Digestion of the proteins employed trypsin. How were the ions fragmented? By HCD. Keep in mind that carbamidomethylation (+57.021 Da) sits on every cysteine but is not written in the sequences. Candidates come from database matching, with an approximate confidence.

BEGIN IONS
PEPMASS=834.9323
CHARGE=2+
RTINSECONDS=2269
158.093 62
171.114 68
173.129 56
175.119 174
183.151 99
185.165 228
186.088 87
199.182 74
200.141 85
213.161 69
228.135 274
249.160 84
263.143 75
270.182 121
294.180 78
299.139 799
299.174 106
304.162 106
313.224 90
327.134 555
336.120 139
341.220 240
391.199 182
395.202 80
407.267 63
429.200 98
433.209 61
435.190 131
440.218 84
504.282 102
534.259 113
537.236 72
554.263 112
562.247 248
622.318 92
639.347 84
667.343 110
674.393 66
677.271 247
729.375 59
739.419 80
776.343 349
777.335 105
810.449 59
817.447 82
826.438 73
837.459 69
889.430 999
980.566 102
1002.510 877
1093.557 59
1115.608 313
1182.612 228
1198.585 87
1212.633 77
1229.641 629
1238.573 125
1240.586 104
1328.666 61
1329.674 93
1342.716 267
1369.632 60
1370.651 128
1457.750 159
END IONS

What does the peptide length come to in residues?
13 residues.

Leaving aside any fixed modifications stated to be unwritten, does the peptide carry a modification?
No.

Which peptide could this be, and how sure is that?
YYINLIIVDEEER - 99%

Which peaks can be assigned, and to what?
y1 +R 175.119, y2 +E 304.162, y3 +E 433.209, y4 +E 562.247, y5 +D 677.271, y6 +V 776.343, y7 +I 889.430, y8 +I 1002.510, y9 +L 1115.608, y10 +N 1229.641, y11 +I 1342.716, b2 +YY 327.134, b3 +I 440.218, b4 +N 554.263, b5 +L 667.343, y1-NH3 158.093, b4-NH3 537.236, a2 299.139, a5 639.347, internal IV-CO 185.165, internal IN-CO 200.141, internal IV 213.161, internal IN 228.135, internal INL 341.220, internal YIN 391.199, internal YINL 504.282

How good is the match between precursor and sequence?
+5.6 ppm, based on a calculated m/z of 834.9276.

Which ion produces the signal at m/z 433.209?
Identity of m/z 433.209: y3 - the last 3 residues (EER), charge 1+.